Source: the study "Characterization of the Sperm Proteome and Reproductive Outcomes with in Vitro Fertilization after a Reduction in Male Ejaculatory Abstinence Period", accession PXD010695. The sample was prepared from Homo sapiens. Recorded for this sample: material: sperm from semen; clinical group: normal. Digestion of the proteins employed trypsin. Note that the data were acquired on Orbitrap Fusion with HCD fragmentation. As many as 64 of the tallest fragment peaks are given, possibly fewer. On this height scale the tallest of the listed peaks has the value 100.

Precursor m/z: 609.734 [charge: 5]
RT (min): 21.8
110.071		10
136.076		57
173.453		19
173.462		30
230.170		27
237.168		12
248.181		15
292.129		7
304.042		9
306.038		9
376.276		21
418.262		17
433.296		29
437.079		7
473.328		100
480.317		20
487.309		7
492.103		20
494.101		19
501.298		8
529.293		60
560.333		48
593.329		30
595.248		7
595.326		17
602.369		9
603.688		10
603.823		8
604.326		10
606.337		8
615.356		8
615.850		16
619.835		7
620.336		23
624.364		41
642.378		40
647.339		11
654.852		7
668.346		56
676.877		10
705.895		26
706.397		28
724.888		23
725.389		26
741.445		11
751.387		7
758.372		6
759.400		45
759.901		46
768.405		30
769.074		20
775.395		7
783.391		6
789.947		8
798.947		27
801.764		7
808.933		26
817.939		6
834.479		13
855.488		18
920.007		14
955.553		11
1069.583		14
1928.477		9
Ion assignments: y1 376.276 | y2 473.328 | y2^2 237.168 | y3 602.369 | y4^2 480.317 | y5^2 560.333 | y6^2 624.364 | y7^2 705.895 | y9^2 798.947 | y10^2 855.488 | y11^2 920.007 | y16^3 801.764 | b3 529.293 | b4 642.378 | b5 741.445 | b8 1069.583 | b9^2 603.823 | b10^2 668.346 | b11^2 724.888 | b12^2 768.405 | b13^2 817.939 | y6-H2O^2 615.356 | y6-NH3^2 615.850 | b12-H2O^2 759.400 | b13-H2O^2 808.933 | a3 501.298 | int(YQ) 292.129 | int(K(tmt)E) 487.309 | int(C(cam)K(tmt)E) 647.339 | int(QC(cam)K(tmt)E) 775.395 | imm. H 110.071 | imm. Y 136.076 | whole tag 230.170 | b9^2 M+1 604.326 | y7^2 M+1 706.397 | b11^2 M+1 725.389 | b12-H2O^2 M+1 759.901
First choice: (tmt)-NGQLVVDNHEISVYQC(cam)K(tmt)EPK(tmt)
Estimated probability: 0.99
PTMs: a TMT 6/10/11-plex tag on the N-terminus, carbamidomethylation on C16, a TMT 6/10/11-plex tag on K17 and a TMT 6/10/11-plex tag on K20
Chemical formula: C125[13C]12H221N32[15N]3O40S
Theoretical neutral mass: 3043.6369 Da
Matched intensity: 71%
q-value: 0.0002
Organism: Homo sapiens
Stretches of unproven order: N1-Q3, V6-N8